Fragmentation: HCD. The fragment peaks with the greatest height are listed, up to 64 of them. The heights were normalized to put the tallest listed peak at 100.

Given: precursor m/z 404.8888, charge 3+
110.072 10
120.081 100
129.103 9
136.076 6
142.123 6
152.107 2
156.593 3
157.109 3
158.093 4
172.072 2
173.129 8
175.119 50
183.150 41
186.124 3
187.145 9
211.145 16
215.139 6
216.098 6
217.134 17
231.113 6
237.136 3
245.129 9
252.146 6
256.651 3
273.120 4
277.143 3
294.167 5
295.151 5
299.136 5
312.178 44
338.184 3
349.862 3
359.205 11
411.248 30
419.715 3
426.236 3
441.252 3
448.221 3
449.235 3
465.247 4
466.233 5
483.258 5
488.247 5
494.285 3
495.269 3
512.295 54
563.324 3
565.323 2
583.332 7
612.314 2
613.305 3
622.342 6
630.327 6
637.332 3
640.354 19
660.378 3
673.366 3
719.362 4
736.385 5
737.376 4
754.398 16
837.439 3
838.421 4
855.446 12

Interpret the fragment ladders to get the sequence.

With m/z 404.8888 and charge 3+, the precursor has a neutral mass of 1211.645 Da.

y-ion ladder, read starting at the C-terminus, from H2O plus a proton (19.018):
y1 175.119: +156.101 = R
y2 312.178: +137.059 = H
y3 411.248: +99.070 = V
y4 512.295: +101.047 = T
y5 640.354: +128.059 = Q
y6 754.398: +114.044 = N
y7 855.446: +101.048 = T
From the last y ion to the intact peptide (MH+): 357.21 = a gap (residues unknown)

Combined: [gap 357.21]TNQTVHR. These steps give only the mass of each gap.

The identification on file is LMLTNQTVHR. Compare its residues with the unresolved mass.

357.21: LML, 357.209 by calculation
Total: 1211.644 Da calculated, 1211.645 Da from the precursor.

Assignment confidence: 99%
Matched peaks: Imm-H at 110.072 | y2 2+ at 156.593 | y1-H2O at 157.109 | y1-NH3 at 158.093 | y1 at 175.119 | internal LT-CO at 187.145 | internal LT at 215.139 | internal TN at 216.098 | internal VH at 237.136 | y4 2+ at 256.651 | y2-H2O at 294.167 | y2-NH3 at 295.151 | y2 at 312.178 | internal TVH at 338.184 | y3 at 411.248 | y7-NH3 2+ at 419.715 | b4-H2O at 441.252 | y4-H2O at 494.285 | y4-NH3 at 495.269 | y4 at 512.295 | y5-H2O at 622.342 | y5 at 640.354 | y6-H2O at 736.385 | y6-NH3 at 737.376 | y6 at 754.398 | y7-H2O at 837.439 | y7-NH3 at 838.421 | y7 at 855.446